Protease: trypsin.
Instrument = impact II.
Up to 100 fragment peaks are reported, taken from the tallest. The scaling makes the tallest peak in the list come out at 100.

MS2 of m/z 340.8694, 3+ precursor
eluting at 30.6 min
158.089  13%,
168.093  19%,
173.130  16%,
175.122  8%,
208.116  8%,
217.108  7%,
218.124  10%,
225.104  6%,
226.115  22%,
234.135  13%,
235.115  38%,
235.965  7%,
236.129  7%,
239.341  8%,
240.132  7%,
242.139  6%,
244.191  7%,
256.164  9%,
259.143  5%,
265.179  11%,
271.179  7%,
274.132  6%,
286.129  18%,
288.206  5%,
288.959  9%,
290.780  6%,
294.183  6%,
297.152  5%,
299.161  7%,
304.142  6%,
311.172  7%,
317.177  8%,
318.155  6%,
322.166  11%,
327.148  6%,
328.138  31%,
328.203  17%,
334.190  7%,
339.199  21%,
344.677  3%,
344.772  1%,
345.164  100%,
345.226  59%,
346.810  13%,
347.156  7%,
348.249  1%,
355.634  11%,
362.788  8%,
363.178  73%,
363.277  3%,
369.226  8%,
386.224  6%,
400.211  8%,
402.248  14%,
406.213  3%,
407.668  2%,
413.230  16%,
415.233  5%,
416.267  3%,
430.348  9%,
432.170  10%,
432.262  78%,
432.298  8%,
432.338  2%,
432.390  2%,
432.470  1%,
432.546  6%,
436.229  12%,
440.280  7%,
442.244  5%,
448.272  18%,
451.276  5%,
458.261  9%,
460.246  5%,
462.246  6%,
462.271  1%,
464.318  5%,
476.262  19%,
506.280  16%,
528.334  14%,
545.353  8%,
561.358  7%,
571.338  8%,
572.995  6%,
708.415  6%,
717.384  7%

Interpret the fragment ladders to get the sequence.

Charge 3+ and m/z 340.8694 put the neutral mass of the precursor at 1019.586 Da.

Starting from water plus a proton (19.018), the y series reads from the C-terminus:
y1 175.122: +156.104 = R
y2 288.206: +113.084 = L/I
y3 345.226: +57.020 = G
y4 432.262: +87.036 = S
From the end of the y ladder to the whole peptide (MH+): 588.33 = a gap that this step does not resolve

b series from the N-terminal end, starting value H+ (1.007):
b2 235.115: +234.108 = tentatively A + Y, or F + S, or H + P, order unknown
b3 363.178: +128.063 = Q
b4 476.262: +113.084 = L/I

Joining the ladders at b 476.262 and y 432.262: 113.08 = L/I

Sequence with mass gaps: [gap 234.108]QLLSGLR. L stands for leucine or isoleucine, which have the same mass.

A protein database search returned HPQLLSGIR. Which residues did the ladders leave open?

HP weighs 234.112, for the gap of 234.108.
The peptide's calculated mass is 1019.588 Da.

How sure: almost certain
Ion assignments: [(175.122, "y1"), (288.206, "y2"), (345.226, "y3"), (432.262, "y4"), (235.115, "b2"), (363.178, "b3"), (476.262, "b4"), (158.089, "y1-NH3"), (271.179, "y2-NH3"), (328.203, "y3-NH3"), (415.233, "y4-NH3"), (208.116, "y4-NH3++"), (217.108, "b2-H2O"), (345.164, "b3-H2O"), (571.338, "b5-H2O"), (448.272, "a4")]